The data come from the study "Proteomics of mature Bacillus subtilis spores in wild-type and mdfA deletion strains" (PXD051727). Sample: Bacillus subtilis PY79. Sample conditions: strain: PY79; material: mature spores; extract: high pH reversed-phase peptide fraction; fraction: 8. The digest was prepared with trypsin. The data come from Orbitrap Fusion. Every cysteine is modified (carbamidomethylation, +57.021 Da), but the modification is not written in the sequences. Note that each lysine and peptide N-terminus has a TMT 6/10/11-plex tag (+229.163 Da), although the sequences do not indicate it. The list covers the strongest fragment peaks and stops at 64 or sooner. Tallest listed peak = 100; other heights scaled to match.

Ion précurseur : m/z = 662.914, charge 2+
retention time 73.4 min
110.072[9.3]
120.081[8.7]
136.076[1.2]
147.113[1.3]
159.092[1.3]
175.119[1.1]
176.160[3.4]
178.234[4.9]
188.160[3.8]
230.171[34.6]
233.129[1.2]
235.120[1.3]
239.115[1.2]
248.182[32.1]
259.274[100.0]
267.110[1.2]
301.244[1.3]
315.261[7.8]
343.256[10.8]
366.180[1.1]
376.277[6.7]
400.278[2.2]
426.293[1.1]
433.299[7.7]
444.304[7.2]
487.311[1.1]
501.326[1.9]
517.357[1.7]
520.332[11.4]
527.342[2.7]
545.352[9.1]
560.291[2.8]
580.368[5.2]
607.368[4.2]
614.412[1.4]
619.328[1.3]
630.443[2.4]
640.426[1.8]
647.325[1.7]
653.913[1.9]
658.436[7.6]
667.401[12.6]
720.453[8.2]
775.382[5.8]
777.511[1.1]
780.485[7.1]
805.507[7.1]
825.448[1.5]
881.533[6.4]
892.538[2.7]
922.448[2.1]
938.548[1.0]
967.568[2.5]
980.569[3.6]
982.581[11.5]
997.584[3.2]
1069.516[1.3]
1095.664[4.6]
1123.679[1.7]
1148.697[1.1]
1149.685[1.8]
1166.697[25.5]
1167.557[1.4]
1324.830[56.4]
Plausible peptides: {"LTTLFSGK": "almost certain"}
Modifications: only the fixed ones
Calculated mass: 1323.8168 Da
Bond coverage: 7 of 7
From protein: Probable nitronate monooxygenase (yrpB, O05413)
Organism: Bacillus subtilis
Order taken from the database: none
Peak assignments: 120.081 = imm(F); 230.171 = whole tag; 315.261 = a1; 343.256 = b1; 376.277 = y1; 426.293 = b2-H2O; 433.299 = y2; 444.304 = b2; 517.357 = a3; 520.332 = y3; 527.342 = b3-H2O; 545.352 = b3; 630.443 = a4; 640.426 = b4-H2O; 653.913 = prec-H2O(2+); 658.436 = b4; 667.401 = y4; 777.511 = a5; 780.485 = y5; 805.507 = b5; 881.533 = y6; 892.538 = b6; 982.581 = y7; 1324.830 = prec